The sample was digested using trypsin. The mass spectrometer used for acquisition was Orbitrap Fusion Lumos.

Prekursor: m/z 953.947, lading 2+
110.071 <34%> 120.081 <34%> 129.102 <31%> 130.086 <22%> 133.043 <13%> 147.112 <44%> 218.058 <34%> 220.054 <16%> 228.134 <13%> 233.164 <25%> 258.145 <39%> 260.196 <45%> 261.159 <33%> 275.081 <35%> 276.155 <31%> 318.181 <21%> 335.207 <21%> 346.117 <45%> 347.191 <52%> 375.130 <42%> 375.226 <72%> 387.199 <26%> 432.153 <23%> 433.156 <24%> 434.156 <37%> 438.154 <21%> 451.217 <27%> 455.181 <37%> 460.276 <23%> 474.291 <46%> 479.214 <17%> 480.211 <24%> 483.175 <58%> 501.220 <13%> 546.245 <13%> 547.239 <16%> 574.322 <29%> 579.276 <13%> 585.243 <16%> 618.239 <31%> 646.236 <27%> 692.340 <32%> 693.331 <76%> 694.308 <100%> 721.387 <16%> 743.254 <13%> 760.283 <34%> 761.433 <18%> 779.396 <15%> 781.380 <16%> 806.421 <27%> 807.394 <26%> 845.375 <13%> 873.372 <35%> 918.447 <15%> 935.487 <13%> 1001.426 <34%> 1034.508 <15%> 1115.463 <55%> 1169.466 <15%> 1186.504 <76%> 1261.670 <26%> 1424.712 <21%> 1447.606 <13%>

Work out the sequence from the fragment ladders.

Given a precursor m/z of 953.947 and a charge of 2+, the neutral mass equals 1905.879 Da.

y ions, from the C-terminus, starting at water plus a proton (19.018):
y1 147.112: +128.094 = K
y2 276.155: +129.043 = E
y3 347.191: +71.036 = A
y4 460.276: +113.085 = L/I
y5 574.322: +114.046 = N
y6 721.387: +147.065 = F
y(n) 1261.670: +540.283 = a stretch that the mass alone does not identify
Spacing between the final y ion and MH+: 645.22 = a stretch that the mass alone does not identify

b ions, from the N-terminus, starting at a proton (1.007):
b2 275.081: +274.074 = a mass that would fit C(+57.02) + N
b3 346.117: +71.036 = A
b4 483.175: +137.058 = H
b5 646.236: +163.061 = Y
b6 760.283: +114.047 = N
b7 873.372: +113.089 = L/I
b8 1001.426: +128.054 = Q
b9 1115.463: +114.037 = N
b10 1186.504: +71.041 = A
b12 1447.606: +261.102 = a mass that would fit F + N

That gives (274.074 Da)AHYNLQNAFNLAEK; these steps do not settle the rest. Each L may be isoleucine.

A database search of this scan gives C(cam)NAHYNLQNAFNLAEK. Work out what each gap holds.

274.074: C(cam)N, 274.074 by calculation
The peptide's calculated mass is 1905.879 Da.

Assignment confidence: 99%
Peak labels: b10 1186.504 | b4 483.175 | b9 1115.463 | y3 347.191 | b3 346.117 | y1 147.112 | y2-H2O 258.145 | a4 455.181 | b2 275.081 | b7 873.372 | b6 760.283 | b8 1001.426 | Imm-H 110.071 | Imm-F 120.081 | y1-H2O 129.102 | y2 276.155 | y5 574.322 | b5 646.236 | y11 1261.670 | y4 460.276 | y1-NH3 130.086 | y12 1424.712 | b10-NH3++ 585.243 | y13++ 781.380 | y6 721.387 | b10-NH3 1169.466 | a1 133.043 | int NL 228.134 | b8++ 501.220 | a7 845.375 | b12 1447.606 | b6-NH3 743.254